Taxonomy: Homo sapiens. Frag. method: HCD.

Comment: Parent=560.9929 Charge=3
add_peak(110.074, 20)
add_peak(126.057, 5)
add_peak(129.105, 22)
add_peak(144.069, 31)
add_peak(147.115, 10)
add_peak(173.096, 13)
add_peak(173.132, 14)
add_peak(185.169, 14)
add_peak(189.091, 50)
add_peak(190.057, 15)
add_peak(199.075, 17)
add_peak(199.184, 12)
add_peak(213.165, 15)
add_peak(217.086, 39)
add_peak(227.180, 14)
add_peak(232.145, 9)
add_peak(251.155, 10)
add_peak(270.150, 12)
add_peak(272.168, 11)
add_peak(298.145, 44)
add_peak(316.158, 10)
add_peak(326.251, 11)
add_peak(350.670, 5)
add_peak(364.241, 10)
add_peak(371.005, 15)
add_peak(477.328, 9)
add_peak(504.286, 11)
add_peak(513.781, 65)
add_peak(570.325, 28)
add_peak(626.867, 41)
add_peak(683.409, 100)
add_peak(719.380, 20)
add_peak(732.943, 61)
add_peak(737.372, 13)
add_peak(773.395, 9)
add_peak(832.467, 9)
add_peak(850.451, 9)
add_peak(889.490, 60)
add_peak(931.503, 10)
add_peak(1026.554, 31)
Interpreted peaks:
* 110.074 = immonium H
* 189.091 = a2
* 199.075 = b2-H2O
* 298.145 = b3-H2O
* 513.781 = y9(2+)
* 570.325 = y10(2+)
* 626.867 = y11(2+)
* 683.409 = y12(2+)
* 719.380 = y6
* 732.943 = y13(2+)
* 832.467 = y7
* 889.490 = y8
* 1026.554 = y9
Top candidate: DTVLLLHGLSQ(+0.98)KDKL
Confidence in the match: confident
Runners-up: none in contention
PTMs: deamidation on Q11
Chemical formula: C75H129N19O24
Mass error: +6.6 ppm
Protein: ATR-interacting protein (ATRIP, Q8WXE1)
Species: Homo sapiens
Observed mass: 1679.957 Da
Order not fixed by the main ion series: D1-T2, S10-L15